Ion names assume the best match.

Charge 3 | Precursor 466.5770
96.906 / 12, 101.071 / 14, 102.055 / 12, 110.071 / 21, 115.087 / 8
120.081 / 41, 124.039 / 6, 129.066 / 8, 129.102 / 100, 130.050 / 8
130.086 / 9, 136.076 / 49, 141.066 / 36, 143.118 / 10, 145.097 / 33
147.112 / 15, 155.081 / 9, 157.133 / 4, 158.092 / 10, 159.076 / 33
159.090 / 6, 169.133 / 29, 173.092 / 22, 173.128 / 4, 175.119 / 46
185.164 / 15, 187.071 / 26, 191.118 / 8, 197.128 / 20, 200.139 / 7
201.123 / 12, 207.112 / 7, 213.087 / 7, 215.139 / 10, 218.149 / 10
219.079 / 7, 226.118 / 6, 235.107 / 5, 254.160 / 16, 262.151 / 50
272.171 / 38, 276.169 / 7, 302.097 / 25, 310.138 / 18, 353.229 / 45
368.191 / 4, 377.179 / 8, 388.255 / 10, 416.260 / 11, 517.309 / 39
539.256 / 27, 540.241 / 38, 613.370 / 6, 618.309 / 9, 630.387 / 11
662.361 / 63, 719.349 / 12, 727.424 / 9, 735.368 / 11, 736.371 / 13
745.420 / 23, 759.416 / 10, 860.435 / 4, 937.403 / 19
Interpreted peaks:
136.08: immonium Y
158.09: y1-NH3
175.12: y1
254.16: b2
262.15: y2
310.14: int. PPD
353.23: b3
377.18: y3
540.24: y4
662.36: b6
736.37: y6
759.42: b7
Match: RPVPPDPVYN(+0.98)SR
Confidence: 99%
Next best: n/a
Modifications: deamidation on N10
Molecular formula: C62H96N18O19
Error: -0.5 ppm
Backbone bonds with an ion: 8 of 11
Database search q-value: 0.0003
Measured neutral mass: 1396.709 Da
Order not shown by the fragments: R1-P2, P4-D6

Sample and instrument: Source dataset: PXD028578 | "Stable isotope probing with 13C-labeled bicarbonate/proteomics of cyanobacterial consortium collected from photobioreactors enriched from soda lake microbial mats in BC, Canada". Sample details: organism: cyanobacterial consortium (Candidatus Phormidium alkaliphilum with heterotrophic bacteria); material: cell pellet; treatment: 13C-bicarbonate (2% 13C); setting: stirred photobioreactor, 16:8 h light:dark. The protease here was trypsin. Instrument and fragmentation method: Q Exactive, HCD.